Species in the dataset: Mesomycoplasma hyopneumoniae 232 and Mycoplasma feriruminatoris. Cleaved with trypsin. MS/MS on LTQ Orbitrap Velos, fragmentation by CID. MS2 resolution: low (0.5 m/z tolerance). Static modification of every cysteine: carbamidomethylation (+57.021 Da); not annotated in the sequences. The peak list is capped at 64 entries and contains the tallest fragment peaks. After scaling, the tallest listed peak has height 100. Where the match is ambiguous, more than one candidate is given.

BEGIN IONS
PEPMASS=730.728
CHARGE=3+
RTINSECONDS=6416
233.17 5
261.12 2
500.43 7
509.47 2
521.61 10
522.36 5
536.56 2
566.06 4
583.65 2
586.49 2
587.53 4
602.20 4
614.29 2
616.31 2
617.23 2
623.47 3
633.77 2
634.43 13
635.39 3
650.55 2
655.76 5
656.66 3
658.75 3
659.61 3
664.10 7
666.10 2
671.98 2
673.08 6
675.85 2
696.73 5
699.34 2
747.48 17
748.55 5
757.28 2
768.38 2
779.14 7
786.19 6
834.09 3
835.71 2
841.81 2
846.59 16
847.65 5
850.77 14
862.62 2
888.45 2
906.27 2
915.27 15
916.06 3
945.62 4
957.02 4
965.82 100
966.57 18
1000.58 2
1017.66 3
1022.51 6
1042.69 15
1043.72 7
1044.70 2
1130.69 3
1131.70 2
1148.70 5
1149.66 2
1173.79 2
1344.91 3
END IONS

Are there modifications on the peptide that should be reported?
None.

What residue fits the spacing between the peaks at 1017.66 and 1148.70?
The residue matching the gap of 131.04 is methionine (M), residue mass 131.04.

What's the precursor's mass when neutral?
2189.162 Da, i.e. (m/z − 1.00728) × 3.

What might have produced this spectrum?
FLTEEIFHMPVVIINYPK
Confidence: firm
Other contenders: none found

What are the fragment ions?
965.82 is y16^2+; 747.48 is y6; 846.59 is y7; 915.27 is y15^2+; 1042.69 is y9; 850.77 is y14^2+; 634.43 is y5; 521.61 is y9^2+; 1043.72 is y9 M+1; 779.14 is b13^2+; 673.08 is b11^2+; 786.19 is y13^2+; 847.65 is y7 M+1; 748.55 is y6 M+1; 1148.70 is b9; 233.17 is a2; 587.53 is y10^2+; 945.62 is y8; 1130.69 is b9-H2O; 635.39 is y5 M+1; 623.47 is b10^2+; 1017.66 is b8; 1173.79 is y10; 509.47 is b8^2+; 835.71 is b14^2+; 1149.66 is b9 M+1; 1131.70 is b9-H2O M+1

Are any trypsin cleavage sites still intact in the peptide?
There are none.